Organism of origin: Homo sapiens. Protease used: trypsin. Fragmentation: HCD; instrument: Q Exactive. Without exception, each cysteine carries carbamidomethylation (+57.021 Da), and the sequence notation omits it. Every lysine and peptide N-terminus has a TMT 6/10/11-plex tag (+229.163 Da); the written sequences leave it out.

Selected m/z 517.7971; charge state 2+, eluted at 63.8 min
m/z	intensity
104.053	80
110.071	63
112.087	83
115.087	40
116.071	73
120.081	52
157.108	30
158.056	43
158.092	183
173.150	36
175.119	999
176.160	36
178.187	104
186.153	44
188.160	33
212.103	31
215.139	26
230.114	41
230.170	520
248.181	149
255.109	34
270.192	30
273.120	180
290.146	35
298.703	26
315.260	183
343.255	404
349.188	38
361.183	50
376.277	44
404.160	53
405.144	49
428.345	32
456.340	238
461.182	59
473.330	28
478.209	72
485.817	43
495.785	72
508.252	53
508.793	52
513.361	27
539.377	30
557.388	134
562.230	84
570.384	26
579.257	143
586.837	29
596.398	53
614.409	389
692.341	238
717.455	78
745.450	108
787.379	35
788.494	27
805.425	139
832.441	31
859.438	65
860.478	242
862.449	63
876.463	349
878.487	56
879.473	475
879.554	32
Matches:
1. LITGMDR (0.99)
Monoisotopic mass: 1033.5793 Da
Precursor error: +0.3 ppm
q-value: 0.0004
Source protein: Peptidyl-prolyl cis-trans isomerase FKBP10 (FKBP10, Q96AY3)
Taxon: Homo sapiens
Precursor neutral mass: 1033.580 Da
Stretches of unproven order: none
Matched peaks:
175.119	y1
230.170	tag ion
343.255	b1
614.409	b4
860.478	b6
692.341	y6
456.340	b2
315.260	a1
158.092	y1-NH3
273.120	y2-NH3
579.257	y5
557.388	b3
745.450	b5
562.230	y5-NH3
112.087	Imm-R-NH3
104.053	Imm-M
717.455	a5
478.209	y4
461.182	y4-NH3
404.160	y3-NH3
596.398	b4-H2O
508.793	p-H2O^2
405.144	int. TGMD
290.146	y2
428.345	a2
157.108	y1-H2O
539.377	b3-H2O
215.139	int. IT